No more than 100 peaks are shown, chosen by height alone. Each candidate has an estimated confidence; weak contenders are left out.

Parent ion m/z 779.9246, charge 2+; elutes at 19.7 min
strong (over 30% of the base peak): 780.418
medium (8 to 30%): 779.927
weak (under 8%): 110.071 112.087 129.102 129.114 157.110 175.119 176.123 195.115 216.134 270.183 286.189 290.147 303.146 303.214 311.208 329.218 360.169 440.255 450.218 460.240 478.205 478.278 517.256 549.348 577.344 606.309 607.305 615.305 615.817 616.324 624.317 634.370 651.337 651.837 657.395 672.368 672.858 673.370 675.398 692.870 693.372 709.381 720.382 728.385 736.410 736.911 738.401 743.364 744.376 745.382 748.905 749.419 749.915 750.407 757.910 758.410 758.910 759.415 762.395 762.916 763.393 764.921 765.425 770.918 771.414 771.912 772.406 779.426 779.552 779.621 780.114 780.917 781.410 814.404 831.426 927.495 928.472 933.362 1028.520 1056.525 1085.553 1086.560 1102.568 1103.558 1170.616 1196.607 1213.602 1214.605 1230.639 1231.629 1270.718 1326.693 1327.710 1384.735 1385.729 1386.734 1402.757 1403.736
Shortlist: {"SKIQGTLAQWRDR": "99%"}
Chemical formula: C67H111N23O20
Theoretical neutral mass: 1557.8376 Da
Precursor error: -1.9 ppm
Matched intensity: 26%
Bond coverage: 7 of 12
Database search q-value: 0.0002
Source protein: Glutamyl-tRNA(Gln) amidotransferase subunit A (gatA, B2UMP4)
Protein's organism: Akkermansia muciniphila
Observed mass: 1557.835 Da
What each peak is: [(112.09, "imm. R-NH3"), (129.11, "imm. R"), (157.11, "y1-H2O"), (175.12, "y1"), (176.12, "y1 iso1"), (216.13, "b2"), (290.15, "y2"), (311.21, "b3-H2O"), (329.22, "b3"), (440.26, "b4-NH3"), (615.31, "y4-NH3"), (615.82, "y10(2+)"), (616.32, "y10(2+) iso1"), (672.37, "y11(2+)"), (692.87, "b12(2+)"), (736.41, "y12(2+)"), (736.91, "y12(2+) iso1"), (743.36, "y5-NH3"), (770.92, "parent-H2O(2+)"), (771.41, "parent-NH3(2+)"), (771.91, "parent-NH3(2+) iso1"), (779.93, "parent(2+)"), (814.40, "y6-NH3"), (831.43, "y6"), (927.50, "y7-NH3"), (1028.52, "y8-NH3"), (1085.55, "y9-NH3"), (1086.56, "y9-NH3 iso1"), (1102.57, "y9"), (1213.60, "y10-NH3"), (1214.61, "y10-NH3 iso1"), (1230.64, "y10"), (1326.69, "y11-NH3"), (1384.74, "b12"), (1385.73, "b12 iso1"), (1386.73, "b12 iso2")]

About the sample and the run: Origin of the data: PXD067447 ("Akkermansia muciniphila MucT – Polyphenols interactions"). organism=Akkermansia muciniphila ATCC BAA-835. Recorded for this sample: strain: MucT (ATCC BAA-835); material: cells; medium: basal medium; treatment: vehicle control; time: 12 h. Cleavage enzyme: trypsin. How were the spectra acquired? On Orbitrap Exploris 480, using HCD.